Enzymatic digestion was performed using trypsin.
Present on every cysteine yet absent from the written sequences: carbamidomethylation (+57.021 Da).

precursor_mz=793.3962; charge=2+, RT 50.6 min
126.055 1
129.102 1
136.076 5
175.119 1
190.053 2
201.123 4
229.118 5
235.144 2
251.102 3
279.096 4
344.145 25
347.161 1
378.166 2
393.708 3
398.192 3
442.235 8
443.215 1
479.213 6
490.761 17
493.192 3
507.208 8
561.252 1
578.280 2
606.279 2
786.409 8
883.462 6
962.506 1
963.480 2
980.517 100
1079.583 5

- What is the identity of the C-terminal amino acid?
  Arginine (R).

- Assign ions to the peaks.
  136.076 (imm(Y)); 175.119 (y1); 201.123 (a2); 229.118 (b2); 251.102 (internal DY-CO); 279.096 (internal DY); 344.145 (b3); 378.166 (internal DYV); 393.708 (y7++); 442.235 (y8++); 479.213 (a4); 490.761 (y9++); 507.208 (b4); 578.280 (a5); 606.279 (b5); 786.409 (y7); 883.462 (y8); 962.506 (y9-H2O); 963.480 (y9-NH3); 980.517 (y9); 1079.583 (y10)

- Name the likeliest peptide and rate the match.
  DLDYVPPPGQEVTR
Probability correct: 99%